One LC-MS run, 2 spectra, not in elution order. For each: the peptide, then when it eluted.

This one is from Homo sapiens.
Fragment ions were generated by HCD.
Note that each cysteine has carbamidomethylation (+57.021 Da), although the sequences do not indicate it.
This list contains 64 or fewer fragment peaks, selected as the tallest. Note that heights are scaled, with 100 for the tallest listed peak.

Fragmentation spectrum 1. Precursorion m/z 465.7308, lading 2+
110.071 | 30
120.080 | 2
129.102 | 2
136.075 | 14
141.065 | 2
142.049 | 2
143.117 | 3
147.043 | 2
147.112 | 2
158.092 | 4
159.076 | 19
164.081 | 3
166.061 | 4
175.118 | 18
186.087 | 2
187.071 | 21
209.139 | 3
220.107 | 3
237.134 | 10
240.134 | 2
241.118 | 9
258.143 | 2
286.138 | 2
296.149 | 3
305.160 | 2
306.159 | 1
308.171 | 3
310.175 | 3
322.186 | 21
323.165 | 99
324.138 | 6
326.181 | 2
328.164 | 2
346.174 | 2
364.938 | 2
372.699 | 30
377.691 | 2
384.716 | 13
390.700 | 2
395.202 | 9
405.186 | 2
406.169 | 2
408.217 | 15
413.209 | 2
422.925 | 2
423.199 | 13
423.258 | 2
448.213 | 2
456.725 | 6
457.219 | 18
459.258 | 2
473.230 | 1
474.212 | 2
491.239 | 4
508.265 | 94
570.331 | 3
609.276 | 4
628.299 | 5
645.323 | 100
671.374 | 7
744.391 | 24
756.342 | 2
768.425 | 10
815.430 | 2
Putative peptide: N(+0.98)AVHWFR - 99%
Peak labels: [(110.071, "imm H"), (120.080, "imm F"), (158.092, "y1-NH3"), (159.076, "a2"), (175.118, "y1"), (187.071, "b2"), (209.139, "internal VH-CO"), (237.134, "internal VH"), (258.143, "a3"), (286.138, "b3"), (305.160, "y2-NH3"), (308.171, "internal AVH"), (322.186, "y2"), (323.165, "y4^2+"), (372.699, "y5^2+"), (395.202, "a4"), (405.186, "b4-H2O"), (406.169, "b4-NH3"), (408.217, "y6^2+"), (423.199, "b4"), (456.725, "precursor-H2O^2+"), (457.219, "precursor-NH3^2+"), (491.239, "y3-NH3"), (508.265, "y3"), (609.276, "b5"), (628.299, "y4-NH3"), (645.323, "y4"), (744.391, "y5"), (756.342, "b6"), (815.430, "y6")]
Elution time: 45.4 minutes

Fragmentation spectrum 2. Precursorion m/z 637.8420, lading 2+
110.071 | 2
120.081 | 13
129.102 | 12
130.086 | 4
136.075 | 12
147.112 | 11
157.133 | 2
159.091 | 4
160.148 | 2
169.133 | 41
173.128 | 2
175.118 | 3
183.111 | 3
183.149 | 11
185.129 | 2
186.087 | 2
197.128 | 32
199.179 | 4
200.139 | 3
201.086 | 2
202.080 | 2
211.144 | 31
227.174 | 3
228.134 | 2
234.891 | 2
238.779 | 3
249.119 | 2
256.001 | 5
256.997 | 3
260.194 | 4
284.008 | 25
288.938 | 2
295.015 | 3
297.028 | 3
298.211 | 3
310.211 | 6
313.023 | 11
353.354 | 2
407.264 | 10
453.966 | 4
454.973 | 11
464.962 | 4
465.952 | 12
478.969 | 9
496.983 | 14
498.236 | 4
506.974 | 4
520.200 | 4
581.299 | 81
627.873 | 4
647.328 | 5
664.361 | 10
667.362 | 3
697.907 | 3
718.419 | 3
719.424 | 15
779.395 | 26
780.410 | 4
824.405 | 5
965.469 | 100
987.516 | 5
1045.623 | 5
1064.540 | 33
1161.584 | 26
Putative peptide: IPVWDQEFLK - 99%
Peak labels: [(120.081, "imm F"), (129.102, "y1-H2O"), (130.086, "y1-NH3"), (147.112, "y1"), (159.091, "imm W"), (169.133, "internal PV-CO"), (183.149, "a2"), (197.128, "internal PV"), (211.144, "b2"), (260.194, "y2"), (310.211, "b3"), (407.264, "y3"), (498.236, "internal PVWD"), (520.200, "internal DQEF"), (581.299, "y9^2+"), (664.361, "y5"), (779.395, "y6"), (965.469, "y7"), (1064.540, "y8"), (1161.584, "y9")]
Elution time: 53.8 minutes